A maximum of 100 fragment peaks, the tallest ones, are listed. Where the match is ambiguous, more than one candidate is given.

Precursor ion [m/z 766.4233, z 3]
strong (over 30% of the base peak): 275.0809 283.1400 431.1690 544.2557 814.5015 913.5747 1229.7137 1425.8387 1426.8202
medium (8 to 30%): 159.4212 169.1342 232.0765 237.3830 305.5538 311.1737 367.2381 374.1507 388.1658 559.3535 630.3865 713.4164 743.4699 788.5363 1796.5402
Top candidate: [+43.0058]-AC[+57.0215]VGIITNPVNTTVAIAAEVLK [0.90]
Modifications: carbamylation on the N-terminus and carbamidomethylation on C2
Precursor error: +0.9 ppm
Neutral mass: 2296.248 Da
Residues the ladder does not order: A1-C2, I6-N8, P9-V10, N11-T13, A18-K22
Assigned peaks: y5 at 559.3535; y6 at 630.3865; y7 at 743.4699; y8 at 814.5015; y9 at 913.5747; y12 at 1229.7137; y14 at 1425.8387; y14²⁺ at 713.4164; b2 at 275.0809; b3 at 374.1507; b4 at 431.1690; b5 at 544.2557; int NPV at 311.1737

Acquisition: The sample was taken from Salmonella enterica subsp. enterica serovar Typhimurium str. 14028S. Experimental condition: strain: 14028s (NCTC 12023); genotype: wild type; material: whole cell lysate; treatment: growth temperature 20 °C; medium: LB medium. Digestion enzyme: trypsin. Which instrument? Q Exactive.